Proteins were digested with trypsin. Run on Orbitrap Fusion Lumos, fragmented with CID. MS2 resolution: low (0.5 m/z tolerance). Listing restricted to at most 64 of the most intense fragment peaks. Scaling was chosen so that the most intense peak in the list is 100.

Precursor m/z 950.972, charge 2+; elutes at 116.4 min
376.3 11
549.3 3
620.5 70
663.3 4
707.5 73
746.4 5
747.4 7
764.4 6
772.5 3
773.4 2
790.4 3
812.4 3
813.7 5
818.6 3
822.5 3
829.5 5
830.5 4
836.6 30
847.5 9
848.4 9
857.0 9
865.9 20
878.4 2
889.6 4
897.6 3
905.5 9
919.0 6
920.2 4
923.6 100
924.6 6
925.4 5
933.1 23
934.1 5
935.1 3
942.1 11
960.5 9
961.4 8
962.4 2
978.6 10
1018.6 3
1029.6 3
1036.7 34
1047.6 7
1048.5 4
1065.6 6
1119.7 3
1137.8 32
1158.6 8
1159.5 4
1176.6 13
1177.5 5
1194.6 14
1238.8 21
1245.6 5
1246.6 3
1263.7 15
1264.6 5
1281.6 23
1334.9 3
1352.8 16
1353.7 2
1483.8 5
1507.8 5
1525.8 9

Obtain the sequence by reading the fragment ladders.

Converting the precursor at m/z 950.972 (2+) to neutral mass gives 1899.929 Da.

Stepping through the y ions from the C-terminus, beginning from water plus a proton (19.018):
y1 376.3: +357.3 = K(+229.16)
y3 620.5: +244.2 = a gap that could be D + E, or F + P, or L/I + M, or M(+15.99) + P
y4 707.5: +87.0 = S
y5 836.6: +129.1 = E
y6 923.6: +87.0 = S
y7 1036.7: +113.1 = L/I
y8 1137.8: +101.1 = T
y9 1238.8: +101.0 = T
y10 1352.8: +114.0 = N
y11 1483.8: +131.0 = M
From the last y ion to the whole peptide (MH+): 417.1 = residues left unassigned

The b ladder begins at 1.007 (a proton) and is read from the N-terminus:
b? 549.3: +548.3 = residues left unassigned
b? 663.3: +114.0 = N
b? 764.4: +101.1 = T
b? 978.6: +214.2 = a gap that could be D + V, or L/I + T
b? 1065.6: +87.0 = S
b? 1194.6: +129.0 = E
b? 1281.6: +87.0 = S
b? 1525.8: +244.2 = a gap that could be D + E, or F + P, or L/I + M, or M(+15.99) + P
Subtract the last b ion from the whole peptide (MH+, less water): 357.1 = K(+229.16)

Partial sequence: [417.1 Da]MNTTLSES[244.2 Da]K(tmt). L stands for leucine or isoleucine, which have the same mass.

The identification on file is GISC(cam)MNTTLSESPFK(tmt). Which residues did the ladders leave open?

GISC(cam) accounts for the 417.1 gap (calc. 417.168).
PF accounts for the 244.2 gap (calc. 244.121).
Peptide mass: 1899.927 Da (calculated).

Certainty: almost certain, 99%
Peak annotations: 376.3 = y1, 549.3 = b5, 620.5 = y3, 663.3 = b6, 707.5 = y4, 746.4 = b7-H2O, 747.4 = b7-NH3, 764.4 = b7, 818.6 = y5-H2O, 822.5 = y12 2+, 836.6 = y5, 847.5 = b8-H2O, 848.4 = b8-NH3, 857.0 = y13-H2O 2+, 865.9 = y13 2+, 905.5 = y6-H2O, 923.6 = y6, 924.6 = y6 isotope, 942.1 = p-H2O 2+, 960.5 = b9-H2O, 978.6 = b9, 1018.6 = y7-H2O, 1036.7 = y7, 1047.6 = b10-H2O, 1065.6 = b10, 1119.7 = y8-H2O, 1137.8 = y8, 1176.6 = b11-H2O, 1194.6 = b11, 1238.8 = y9, 1263.7 = b12-H2O, 1281.6 = b12, 1334.9 = y10-H2O, 1352.8 = y10, 1353.7 = y10 isotope, 1483.8 = y11, 1507.8 = b14-H2O, 1525.8 = b14